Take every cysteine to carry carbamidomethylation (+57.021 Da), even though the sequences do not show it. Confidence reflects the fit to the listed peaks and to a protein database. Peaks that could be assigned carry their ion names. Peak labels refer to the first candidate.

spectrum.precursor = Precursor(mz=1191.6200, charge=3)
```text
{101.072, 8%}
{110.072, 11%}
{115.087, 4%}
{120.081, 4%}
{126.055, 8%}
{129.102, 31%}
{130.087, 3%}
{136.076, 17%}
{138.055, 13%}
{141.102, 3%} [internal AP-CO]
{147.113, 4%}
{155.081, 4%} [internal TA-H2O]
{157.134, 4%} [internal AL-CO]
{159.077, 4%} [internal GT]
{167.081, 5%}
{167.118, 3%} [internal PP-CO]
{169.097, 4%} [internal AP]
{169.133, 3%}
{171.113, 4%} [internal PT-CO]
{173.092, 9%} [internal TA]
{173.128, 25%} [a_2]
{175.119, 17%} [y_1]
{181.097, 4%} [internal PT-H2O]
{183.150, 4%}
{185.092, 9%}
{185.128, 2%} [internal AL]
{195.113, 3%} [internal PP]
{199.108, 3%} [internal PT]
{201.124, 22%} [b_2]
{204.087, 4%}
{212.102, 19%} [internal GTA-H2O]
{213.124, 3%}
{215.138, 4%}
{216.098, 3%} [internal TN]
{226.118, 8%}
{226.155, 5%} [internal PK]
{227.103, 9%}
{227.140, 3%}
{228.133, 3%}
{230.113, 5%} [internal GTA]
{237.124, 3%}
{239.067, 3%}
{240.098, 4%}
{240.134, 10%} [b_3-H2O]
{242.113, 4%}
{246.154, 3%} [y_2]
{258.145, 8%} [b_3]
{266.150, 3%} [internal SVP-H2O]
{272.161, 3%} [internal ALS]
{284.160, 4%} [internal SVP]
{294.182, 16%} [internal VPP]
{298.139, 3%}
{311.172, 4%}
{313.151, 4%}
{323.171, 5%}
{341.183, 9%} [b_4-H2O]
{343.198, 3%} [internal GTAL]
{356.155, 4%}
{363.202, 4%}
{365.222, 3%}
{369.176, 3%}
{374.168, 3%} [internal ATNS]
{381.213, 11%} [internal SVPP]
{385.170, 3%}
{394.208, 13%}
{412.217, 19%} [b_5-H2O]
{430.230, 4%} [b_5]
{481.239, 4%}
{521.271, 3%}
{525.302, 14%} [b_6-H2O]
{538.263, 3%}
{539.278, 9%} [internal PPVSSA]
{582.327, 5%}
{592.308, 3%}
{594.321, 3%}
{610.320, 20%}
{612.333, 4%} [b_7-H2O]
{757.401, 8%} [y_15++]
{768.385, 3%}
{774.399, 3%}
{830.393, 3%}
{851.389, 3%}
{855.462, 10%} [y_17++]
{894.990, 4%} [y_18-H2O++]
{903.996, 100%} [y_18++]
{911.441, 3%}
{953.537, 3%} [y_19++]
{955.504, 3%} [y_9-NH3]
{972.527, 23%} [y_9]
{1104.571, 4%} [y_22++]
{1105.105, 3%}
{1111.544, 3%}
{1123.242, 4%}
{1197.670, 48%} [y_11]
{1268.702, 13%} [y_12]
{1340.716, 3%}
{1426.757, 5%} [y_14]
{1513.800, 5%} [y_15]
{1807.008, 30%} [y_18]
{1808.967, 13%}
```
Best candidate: TVGTALSSSGMTSIATNSVPPVSSAAPKPTSWAAIAR at M+1
Match confidence: strong
Mods: none | Formula: C154H255N43O52S | Calculated monoisotopic mass: 3570.8352 Da | Bonds covered: 14 of 36 | Protein's organism: Homo sapiens | Precursor neutral mass: 3571.838 Da (M+1 peak)

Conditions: The sample was taken from Homo sapiens. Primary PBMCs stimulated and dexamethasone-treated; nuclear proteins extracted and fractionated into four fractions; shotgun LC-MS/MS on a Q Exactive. Sample conditions: material: peripheral blood mononuclear cells; treatment: inflammatory stimulation plus dexamethasone; extract: nuclear proteins; method: Q Exactive LC-MS/MS. enzyme=trypsin. Tandem mass spectra were obtained by HCD.